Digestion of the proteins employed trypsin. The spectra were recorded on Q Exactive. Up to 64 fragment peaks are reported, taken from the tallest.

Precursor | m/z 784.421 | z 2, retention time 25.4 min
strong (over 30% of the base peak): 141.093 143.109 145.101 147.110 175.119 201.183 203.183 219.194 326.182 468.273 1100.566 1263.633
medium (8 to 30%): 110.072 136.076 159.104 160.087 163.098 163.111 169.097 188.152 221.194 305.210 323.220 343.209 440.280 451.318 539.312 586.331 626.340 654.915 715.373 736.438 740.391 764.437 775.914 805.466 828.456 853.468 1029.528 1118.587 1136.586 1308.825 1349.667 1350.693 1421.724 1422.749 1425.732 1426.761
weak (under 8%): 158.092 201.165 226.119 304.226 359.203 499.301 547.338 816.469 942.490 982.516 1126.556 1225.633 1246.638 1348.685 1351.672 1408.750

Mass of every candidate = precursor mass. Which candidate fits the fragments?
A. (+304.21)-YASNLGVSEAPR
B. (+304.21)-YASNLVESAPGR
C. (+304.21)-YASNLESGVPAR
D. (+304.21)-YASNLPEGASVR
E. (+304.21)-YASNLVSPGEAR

Option C. Matches among the b and y ions: 13 for A, 11 for B, 17 for C, 12 for D and 11 for E.

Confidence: confident, 99%
Labelled peaks: 136.08 -> imm(Y); 158.09 -> y1-17; 175.12 -> y1; 305.21 -> whole tag; 326.18 -> y3-17; 343.21 -> y3; 440.28 -> a1; 468.27 -> b1; 499.30 -> y5; 539.31 -> b2; 586.33 -> y6; 626.34 -> b3; 715.37 -> y7; 740.39 -> b4; 775.91 -> prec-17(2+); 828.46 -> y8; 853.47 -> b5; 942.49 -> y9; 982.52 -> b6; 1029.53 -> y10; 1100.57 -> y11; 1126.56 -> b8; 1225.63 -> b9